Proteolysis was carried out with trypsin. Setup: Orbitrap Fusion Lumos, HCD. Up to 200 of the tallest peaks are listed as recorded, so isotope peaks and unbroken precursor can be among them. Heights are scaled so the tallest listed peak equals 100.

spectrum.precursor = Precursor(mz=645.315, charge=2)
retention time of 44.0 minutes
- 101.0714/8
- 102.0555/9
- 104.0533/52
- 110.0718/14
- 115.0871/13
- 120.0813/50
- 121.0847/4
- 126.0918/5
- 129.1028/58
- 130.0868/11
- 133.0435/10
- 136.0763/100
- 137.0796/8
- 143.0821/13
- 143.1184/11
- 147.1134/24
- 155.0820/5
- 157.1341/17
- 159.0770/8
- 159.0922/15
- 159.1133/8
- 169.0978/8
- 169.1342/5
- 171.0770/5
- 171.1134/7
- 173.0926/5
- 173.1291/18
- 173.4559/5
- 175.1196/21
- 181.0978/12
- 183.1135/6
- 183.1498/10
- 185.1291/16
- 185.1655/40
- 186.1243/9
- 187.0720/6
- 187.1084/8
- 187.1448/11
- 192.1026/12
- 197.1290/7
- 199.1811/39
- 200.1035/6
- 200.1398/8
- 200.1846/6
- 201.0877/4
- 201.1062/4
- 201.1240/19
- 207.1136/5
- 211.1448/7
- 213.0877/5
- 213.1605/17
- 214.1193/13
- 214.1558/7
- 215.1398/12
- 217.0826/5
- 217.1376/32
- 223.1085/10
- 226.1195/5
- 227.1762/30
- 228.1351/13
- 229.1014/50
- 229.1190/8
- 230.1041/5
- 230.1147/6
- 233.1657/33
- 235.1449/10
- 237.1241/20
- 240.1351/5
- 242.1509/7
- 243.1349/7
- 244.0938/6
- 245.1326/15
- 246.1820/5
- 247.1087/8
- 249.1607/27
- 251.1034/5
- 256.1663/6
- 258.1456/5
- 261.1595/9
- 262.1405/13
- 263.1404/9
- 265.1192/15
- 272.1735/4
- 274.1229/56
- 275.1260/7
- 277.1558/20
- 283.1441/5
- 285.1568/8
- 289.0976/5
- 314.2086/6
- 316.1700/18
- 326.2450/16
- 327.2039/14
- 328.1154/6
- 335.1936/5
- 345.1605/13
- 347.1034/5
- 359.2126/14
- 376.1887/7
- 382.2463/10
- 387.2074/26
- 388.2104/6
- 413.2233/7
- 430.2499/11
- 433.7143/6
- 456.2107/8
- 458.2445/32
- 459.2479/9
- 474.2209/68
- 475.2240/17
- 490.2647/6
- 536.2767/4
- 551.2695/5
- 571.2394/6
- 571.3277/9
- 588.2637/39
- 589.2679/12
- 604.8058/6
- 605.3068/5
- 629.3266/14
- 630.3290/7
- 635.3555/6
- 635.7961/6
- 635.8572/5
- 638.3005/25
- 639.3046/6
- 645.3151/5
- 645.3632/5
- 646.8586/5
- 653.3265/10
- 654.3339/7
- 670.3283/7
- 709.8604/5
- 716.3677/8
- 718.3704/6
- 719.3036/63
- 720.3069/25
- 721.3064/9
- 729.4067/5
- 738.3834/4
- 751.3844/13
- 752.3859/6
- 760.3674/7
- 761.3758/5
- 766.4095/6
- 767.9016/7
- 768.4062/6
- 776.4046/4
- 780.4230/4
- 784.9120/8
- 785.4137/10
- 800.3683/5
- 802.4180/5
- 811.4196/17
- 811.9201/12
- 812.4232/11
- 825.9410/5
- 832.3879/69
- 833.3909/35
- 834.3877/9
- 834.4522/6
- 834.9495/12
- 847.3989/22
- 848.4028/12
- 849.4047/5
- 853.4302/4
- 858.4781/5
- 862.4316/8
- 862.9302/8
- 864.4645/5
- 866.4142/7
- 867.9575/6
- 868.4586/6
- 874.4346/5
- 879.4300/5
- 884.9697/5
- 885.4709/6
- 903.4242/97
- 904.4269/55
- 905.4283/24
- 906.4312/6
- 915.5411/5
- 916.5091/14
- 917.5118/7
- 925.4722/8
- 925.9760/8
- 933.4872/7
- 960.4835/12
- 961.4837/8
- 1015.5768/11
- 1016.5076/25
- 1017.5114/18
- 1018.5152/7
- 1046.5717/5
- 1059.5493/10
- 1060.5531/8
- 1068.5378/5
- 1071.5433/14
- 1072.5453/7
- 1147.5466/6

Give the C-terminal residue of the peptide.
K (lysine).

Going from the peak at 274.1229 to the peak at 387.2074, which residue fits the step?
For a gap of 113.0845, the match is leucine or isoleucine (L/I), with residue mass 113.0841.

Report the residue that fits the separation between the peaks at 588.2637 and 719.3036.
A residue mass of 131.0405, that of methionine (M), matches the observed gap of 131.0399.

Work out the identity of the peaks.
y1 +K 147.1134; y2 +D 262.1405; y4 +PD 474.2209; y5 +N 588.2637; y6 +M 719.3036; y7 +I 832.3879; y8 +A 903.4242; y9 +L 1016.5076; y10 +M 1147.5466; b2 +AA 143.0821; b3 +M 274.1229; b4 +L 387.2074; b5 +A 458.2445; b6 +I 571.3277; y1-H2O 129.1028; y1-NH3 130.0868; y4-H2O 456.2107; y5-NH3 571.2394; a2 115.0871; a4 359.2126; a5 430.2499; p(2+) 645.3151; int AML 316.1700; int PDD 328.1154; Imm-M 104.0533; b3+i 275.1260; b4+i 388.2104; b5+i 459.2479; y4+i 475.2240; y5+i 589.2679; y6+i 720.3069; y6+2i 721.3064; y7+i 833.3909; y7+2i 834.3877; y8+i 904.4269; y8+2i 905.4283; y8+3i 906.4312; y9+i 1017.5114; y9+2i 1018.5152

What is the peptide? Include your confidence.
AAMLAIMNPDDK
Match confidence: 99%
Lower-ranked matches: none
Likely co-fragmented peptide: LHNQGITDYQLYISDR, charge 3, m/z 645.99; its peaks: y1 175.1196; y4 490.2647; y5 653.3265; y6 766.4095; b8 879.4300